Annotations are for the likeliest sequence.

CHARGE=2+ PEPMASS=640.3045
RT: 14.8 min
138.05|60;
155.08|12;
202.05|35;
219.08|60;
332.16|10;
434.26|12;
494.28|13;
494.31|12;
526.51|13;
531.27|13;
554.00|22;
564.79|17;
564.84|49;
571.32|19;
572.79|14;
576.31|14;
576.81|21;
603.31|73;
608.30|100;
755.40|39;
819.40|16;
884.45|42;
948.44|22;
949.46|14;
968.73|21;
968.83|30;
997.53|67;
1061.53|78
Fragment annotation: 434.26 is y4, 571.32 is y5 +H, 819.40 is y7 +TM[Oxidation], 948.44 is y8 +E, 1061.53 is y9 +L, 531.27 is y9(2+), 219.08 is b2 +AM[Oxidation], 332.16 is b3 +L, 755.40 is y7-CH4SO, 884.45 is y8-CH4SO, 997.53 is y9-CH4SO, 155.08 is b2-CH4SO, 608.30 is precursor-CH4SO(2+)
Peptide candidates:
#1 AM[Oxidation]LETM[Oxidation]HSSIK (0.99)
Molecular formula: C52H90N14O19S2 | Mass error: -0.3 ppm | Bonds covered: 5 of 10 | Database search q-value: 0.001 | Source protein: Ribosomal protein S3a (SS50377_11119, V6M581) | Position in protein: 166-176 | Protein's organism: Spironucleus salmonicida | Observed mass: 1278.594 Da

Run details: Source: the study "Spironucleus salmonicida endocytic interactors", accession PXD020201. Organism(s): Spironucleus salmonicida. Recorded for this sample: extract: native anti-HA co-immunoprecipitation eluate. Proteins were subjected to digestion with trypsin. The instrument in this experiment was Orbitrap Fusion Lumos.